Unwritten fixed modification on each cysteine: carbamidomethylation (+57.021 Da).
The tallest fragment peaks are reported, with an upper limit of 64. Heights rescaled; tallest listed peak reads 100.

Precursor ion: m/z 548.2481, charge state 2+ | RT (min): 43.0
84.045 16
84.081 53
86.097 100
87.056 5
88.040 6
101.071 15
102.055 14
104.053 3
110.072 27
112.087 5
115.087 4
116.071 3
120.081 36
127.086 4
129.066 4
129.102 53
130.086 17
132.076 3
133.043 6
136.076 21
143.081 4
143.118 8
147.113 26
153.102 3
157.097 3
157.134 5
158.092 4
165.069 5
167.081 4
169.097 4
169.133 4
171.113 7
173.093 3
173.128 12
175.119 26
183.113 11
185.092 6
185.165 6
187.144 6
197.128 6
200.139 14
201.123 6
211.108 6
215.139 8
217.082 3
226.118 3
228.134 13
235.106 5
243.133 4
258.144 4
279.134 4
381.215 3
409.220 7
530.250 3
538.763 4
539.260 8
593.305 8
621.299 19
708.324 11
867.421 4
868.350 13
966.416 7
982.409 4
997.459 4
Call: LNCSPDSFR (very strong)
PTMs: only the fixed ones
Mass error: +0.1 ppm
Cleavages seen: 6 of 8
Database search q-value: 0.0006
Protein: Protein transport protein Sec24B (SEC24B, O95487)
Residues: 553-561
Species: Homo sapiens
Neutral mass: 1094.482 Da
Fragment annotation: 175.119 y1 | 409.220 y3 | 621.299 y5 | 708.324 y6 | 982.409 y8 | 228.134 b2 | 158.092 y1-NH3 | 211.108 b2-NH3 | 200.139 a2 | 86.097 immonium L/I | 87.056 immonium N | 88.040 immonium D | 112.087 immonium R-NH3 | 120.081 immonium F | 133.043 immonium C(cam)

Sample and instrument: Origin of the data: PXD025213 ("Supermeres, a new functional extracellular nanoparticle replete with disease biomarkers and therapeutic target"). Sample organism: Homo sapiens. Enzyme used for proteolysis: trypsin. Tandem mass spectra were obtained on Q Exactive Plus by means of HCD fragmentation.